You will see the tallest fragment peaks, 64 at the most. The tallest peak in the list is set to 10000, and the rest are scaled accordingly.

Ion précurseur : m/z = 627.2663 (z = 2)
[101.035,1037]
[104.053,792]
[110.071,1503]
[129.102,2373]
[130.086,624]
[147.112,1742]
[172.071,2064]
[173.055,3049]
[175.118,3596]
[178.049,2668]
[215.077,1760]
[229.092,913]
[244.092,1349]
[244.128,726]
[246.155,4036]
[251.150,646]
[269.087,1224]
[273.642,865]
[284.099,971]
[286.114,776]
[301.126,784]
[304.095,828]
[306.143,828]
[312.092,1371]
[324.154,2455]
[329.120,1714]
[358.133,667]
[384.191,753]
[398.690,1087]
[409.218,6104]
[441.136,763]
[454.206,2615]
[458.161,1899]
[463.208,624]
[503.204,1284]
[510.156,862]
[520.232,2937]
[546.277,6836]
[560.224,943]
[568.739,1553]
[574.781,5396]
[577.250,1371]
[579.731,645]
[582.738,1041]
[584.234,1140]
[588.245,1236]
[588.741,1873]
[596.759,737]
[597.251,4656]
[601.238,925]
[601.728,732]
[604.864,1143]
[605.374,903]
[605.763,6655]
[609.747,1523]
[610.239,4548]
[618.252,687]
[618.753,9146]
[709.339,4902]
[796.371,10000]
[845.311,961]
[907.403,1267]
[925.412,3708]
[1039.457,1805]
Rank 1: (carb)-GNNESYHYAR (99%)
Modified residues: carbamylation on the N-terminus
Chemical formula: C52H72N18O19
Intensity explained: 56%
Bond coverage: 9 of 9
Organism: Homo sapiens
Peak assignments:
- b1, 101.035
- Imm-H, 110.071
- y1, 175.118
- b2, 215.077
- NN internal, 229.092
- NE internal, 244.092
- y2, 246.155
- a3, 301.126
- b3-NH3, 312.092
- b3, 329.120
- NNE internal, 358.133
- y6 2+, 398.690
- y3, 409.218
- b4-NH3, 441.136
- y7-H2O 2+, 454.206
- b4, 458.161
- y7 2+, 463.208
- y8 2+, 520.232
- y4, 546.277
- y9-NH3 2+, 568.739
- y9 2+, 577.250
- p-NH3 2+, 618.753
- y5, 709.339
- y6, 796.371
- b7, 845.311
- y7-H2O, 907.403
- y7, 925.412
- y8, 1039.457

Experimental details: Organism: Homo sapiens. Conditions of this sample: material: cell line; strain: 59M. Digestion was done with trypsin. Fragmentation = HCD.